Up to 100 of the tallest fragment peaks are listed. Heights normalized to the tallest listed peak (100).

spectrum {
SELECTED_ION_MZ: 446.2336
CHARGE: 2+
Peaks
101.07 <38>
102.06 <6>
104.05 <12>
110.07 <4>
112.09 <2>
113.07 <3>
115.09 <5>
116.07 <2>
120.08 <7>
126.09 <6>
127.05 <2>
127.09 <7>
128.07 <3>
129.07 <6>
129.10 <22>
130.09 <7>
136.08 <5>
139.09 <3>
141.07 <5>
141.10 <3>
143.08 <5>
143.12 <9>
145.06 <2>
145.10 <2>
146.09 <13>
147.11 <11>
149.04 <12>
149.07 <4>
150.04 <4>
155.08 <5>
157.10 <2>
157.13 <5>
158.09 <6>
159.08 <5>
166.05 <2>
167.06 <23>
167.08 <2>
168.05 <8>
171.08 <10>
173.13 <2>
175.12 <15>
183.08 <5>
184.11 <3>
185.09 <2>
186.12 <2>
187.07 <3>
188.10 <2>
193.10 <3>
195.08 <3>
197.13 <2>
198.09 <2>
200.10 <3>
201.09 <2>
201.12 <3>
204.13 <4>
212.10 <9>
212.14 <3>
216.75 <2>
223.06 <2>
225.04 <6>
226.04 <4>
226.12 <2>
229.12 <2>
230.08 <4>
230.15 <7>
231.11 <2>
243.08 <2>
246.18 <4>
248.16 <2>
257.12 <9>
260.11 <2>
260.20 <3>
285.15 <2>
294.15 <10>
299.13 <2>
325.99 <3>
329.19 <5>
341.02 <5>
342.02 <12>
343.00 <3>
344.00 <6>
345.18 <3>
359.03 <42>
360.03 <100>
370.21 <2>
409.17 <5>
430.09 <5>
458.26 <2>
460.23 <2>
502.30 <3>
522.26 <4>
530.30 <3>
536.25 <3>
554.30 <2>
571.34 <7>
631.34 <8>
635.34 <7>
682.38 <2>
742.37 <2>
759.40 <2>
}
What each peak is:
147.11 y1 +K
294.15 y2 +M(ox)
409.17 y3 +D
522.26 y4 +I
635.34 y5 +L
129.07 b1 +(cam)-A
257.12 b2 +Q
370.21 b3 +L
129.10 y1-18
130.09 y1-17
230.15 y2-64
345.18 y3-64
458.26 y4-64
571.34 y5-64
101.07 a1
104.05 imm M
Proposed sequence: (cam)-AQLIDM(ox)K
Reliability: favoured, 75%
Precursor neutral mass: 890.453 Da

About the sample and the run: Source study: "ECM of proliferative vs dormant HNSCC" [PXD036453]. Species in the dataset: Homo sapiens and Mus musculus. The proteins underwent trypsin digestion. Spectra from LTQ Orbitrap Velos.